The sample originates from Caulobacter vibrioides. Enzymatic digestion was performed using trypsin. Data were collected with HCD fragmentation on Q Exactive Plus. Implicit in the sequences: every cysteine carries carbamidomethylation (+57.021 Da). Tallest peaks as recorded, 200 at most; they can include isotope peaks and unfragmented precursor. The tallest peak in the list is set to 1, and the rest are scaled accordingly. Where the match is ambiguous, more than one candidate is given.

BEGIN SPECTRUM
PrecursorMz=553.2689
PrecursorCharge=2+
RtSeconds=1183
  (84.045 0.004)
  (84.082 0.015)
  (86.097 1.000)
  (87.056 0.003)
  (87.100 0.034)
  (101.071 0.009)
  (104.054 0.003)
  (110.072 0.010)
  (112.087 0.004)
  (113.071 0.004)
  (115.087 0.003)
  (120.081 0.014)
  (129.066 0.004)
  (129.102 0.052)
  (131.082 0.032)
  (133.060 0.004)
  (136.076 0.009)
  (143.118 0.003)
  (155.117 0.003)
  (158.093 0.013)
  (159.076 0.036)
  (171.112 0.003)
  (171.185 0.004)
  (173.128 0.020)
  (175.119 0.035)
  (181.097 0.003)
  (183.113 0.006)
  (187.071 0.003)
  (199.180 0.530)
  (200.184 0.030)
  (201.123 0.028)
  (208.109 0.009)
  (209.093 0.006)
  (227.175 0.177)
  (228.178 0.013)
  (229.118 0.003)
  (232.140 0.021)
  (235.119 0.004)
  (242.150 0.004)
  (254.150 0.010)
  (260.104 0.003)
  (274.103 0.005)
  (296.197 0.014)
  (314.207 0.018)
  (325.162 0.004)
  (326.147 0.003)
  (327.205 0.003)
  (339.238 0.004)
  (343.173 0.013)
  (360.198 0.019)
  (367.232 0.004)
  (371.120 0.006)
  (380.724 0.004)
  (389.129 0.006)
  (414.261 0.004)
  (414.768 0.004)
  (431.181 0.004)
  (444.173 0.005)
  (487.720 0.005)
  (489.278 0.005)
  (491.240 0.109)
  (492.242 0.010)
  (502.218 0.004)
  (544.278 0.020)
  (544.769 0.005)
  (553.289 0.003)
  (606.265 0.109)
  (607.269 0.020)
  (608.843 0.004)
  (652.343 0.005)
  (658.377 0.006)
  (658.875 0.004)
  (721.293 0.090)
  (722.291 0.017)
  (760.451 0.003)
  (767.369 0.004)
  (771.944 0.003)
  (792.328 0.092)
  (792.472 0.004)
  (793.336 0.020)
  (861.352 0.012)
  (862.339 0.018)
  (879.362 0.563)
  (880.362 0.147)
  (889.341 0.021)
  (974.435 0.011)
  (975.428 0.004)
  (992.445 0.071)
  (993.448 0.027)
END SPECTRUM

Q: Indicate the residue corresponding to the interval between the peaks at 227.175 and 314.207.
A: Spacing 87.032 -> serine (S), residue mass 87.032.

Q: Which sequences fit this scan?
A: ILSADDMQGR
Match probability: 99%

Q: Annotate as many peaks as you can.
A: {"86.097": "L/I immonium", "879.362": "y8", "199.180": "a2", "227.175": "b2", "880.362": "y8 M+1", "491.240": "y4", "606.265": "y5", "792.328": "y7", "721.293": "y6", "992.445": "y9", "159.076": "int. SA", "175.119": "y1", "87.100": "L/I immonium M+1", "131.082": "int. SA-CO", "200.184": "a2 M+1", "201.123": "int. LS", "993.448": "y9 M+1", "232.140": "y2", "793.336": "y7 M+1", "607.269": "y5 M+1", "173.128": "int. LS-CO", "360.198": "y3", "314.207": "b3", "862.339": "y8-NH3", "722.291": "y6 M+1", "296.197": "b3-H2O", "158.093": "y1-NH3", "228.178": "b2 M+1", "343.173": "y3-NH3", "861.352": "y8-H2O", "974.435": "y9-H2O", "492.242": "y4 M+1", "101.071": "Q immonium", "389.129": "int. SADD", "183.113": "int. LS-H2O", "487.720": "y9-H2O 2+", "274.103": "int. SAD", "431.181": "y8-H2O 2+", "112.087": "R-NH3 immonium", "84.045": "Q-NH3 immonium", "367.232": "b4-H2O", "260.104": "int. MQ", "104.054": "M immonium", "187.071": "int. AD"}

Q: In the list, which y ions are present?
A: y1, y2, y3, y4, y5, y6, y7, y8 and y9.

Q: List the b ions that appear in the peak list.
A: b2 and b3.